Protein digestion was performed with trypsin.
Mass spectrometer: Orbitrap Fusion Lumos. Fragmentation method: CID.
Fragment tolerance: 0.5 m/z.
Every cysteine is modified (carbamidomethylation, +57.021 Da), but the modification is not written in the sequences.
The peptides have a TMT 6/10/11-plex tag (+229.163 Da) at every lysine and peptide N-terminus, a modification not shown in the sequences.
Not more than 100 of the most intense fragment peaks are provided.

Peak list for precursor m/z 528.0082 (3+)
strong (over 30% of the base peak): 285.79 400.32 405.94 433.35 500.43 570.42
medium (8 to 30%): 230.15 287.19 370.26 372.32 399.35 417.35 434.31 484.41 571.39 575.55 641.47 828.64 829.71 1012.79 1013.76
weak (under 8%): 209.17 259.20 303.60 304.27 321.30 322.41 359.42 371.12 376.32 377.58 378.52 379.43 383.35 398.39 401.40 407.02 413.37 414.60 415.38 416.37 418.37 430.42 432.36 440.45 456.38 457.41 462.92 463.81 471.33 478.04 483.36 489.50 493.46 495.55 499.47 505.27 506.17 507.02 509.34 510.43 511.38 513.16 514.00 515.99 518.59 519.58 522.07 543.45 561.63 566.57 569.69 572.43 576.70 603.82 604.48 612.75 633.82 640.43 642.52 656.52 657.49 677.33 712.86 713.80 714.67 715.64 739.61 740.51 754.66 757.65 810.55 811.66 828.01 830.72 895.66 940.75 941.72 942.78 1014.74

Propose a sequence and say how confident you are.
SLILTAIAHGK, secure, 99%

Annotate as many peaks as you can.
y1 +K 376.32 | y2 +G 433.35 | y3 +H 570.42 | y3 2+ 285.79 | y4 +A 641.47 | y4 2+ 321.30 | y5 +I 754.66 | b3 +SLI 543.45 | b4 +L 656.52 | b5 +T 757.65 | b6 +A 828.64 | b7 +I 941.72 | b8 +A 1012.79 | b8 2+ 507.02 | b9 2+ +H 575.55 | b5-H2O 739.61 | b5-H2O 2+ 370.26 | b6-H2O 2+ 405.94 | y2 13C 434.31 | y3 13C 571.39 | y4 13C 642.52 | b4 13C 657.49 | b5-H2O 13C 740.51 | b6 13C 829.71 | b7 13C 942.78 | b8 13C 1013.76

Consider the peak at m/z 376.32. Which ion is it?
m/z 376.32 is assigned as y1, that is, the last residue (K), charge 1+.

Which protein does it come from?
Homoserine dehydrogenase (Synpcc7942_2090, Q31LE9), residues 98 to 108 (shared; other genes: 1).

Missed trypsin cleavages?
There are none.

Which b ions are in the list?
b3, b4, b5, b6, b7, b8 and b9.